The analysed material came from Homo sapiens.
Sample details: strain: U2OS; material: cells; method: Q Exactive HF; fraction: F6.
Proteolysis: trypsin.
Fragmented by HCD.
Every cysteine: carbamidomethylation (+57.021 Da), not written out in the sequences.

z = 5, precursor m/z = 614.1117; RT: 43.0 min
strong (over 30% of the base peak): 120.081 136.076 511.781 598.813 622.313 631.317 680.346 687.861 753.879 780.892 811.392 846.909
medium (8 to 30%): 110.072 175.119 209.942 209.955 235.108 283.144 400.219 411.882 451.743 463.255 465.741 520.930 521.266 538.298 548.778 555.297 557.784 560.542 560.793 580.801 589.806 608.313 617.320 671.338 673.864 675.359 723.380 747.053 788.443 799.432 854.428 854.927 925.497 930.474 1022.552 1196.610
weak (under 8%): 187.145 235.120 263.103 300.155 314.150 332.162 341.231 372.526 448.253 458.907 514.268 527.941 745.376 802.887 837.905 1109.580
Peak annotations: {"y1": 175.119, "y4": 538.298, "y5": 675.359, "y6": 788.443, "y7": 925.497, "y7++": 463.255, "y8": 1022.552, "y8++": 511.781, "y9": 1109.580, "y9++": 555.297, "y10": 1196.610, "y10++": 598.813, "y11++": 680.346, "y12++": 753.879, "y13++": 811.392, "y14++": 846.909, "b3": 341.231, "b7": 799.432, "b7++": 400.219, "b8": 930.474, "b8++": 465.741, "b9++": 514.268, "b10++": 557.784, "b11++": 631.317, "b12++": 687.861, "b12+++": 458.907, "b13++": 723.380, "b14++": 780.892, "b14+++": 520.930, "b15++": 854.428, "y10-H2O++": 589.806, "y11-H2O++": 671.338, "y13-NH3++": 802.887, "y14-H2O++": 837.905, "b10-H2O++": 548.778, "b11-H2O++": 622.313, "SF internal": 235.108, "PH internal": 235.120, "DF internal": 263.103, "LAD internal": 300.155, "PSF-H2O internal": 314.150, "PSF internal": 332.162, "H immonium": 110.072, "F immonium": 120.081, "Y immonium": 136.076, "b14+++ M+1": 521.266, "b15++ M+1": 854.927}
Top candidate: RALPHSHMPSFLADFYSSPHLHSLYR, 0.99
Molecular formula: C141H204N40O36S
Calculated monoisotopic mass: 3065.5083 Da
Error: +4.5 ppm
Share of listed intensity explained: 87%
Organism: Homo sapiens
Precursor neutral mass: 3065.522 Da
Residues the ladder does not order: R1-L3, P4-H7, S23-Y25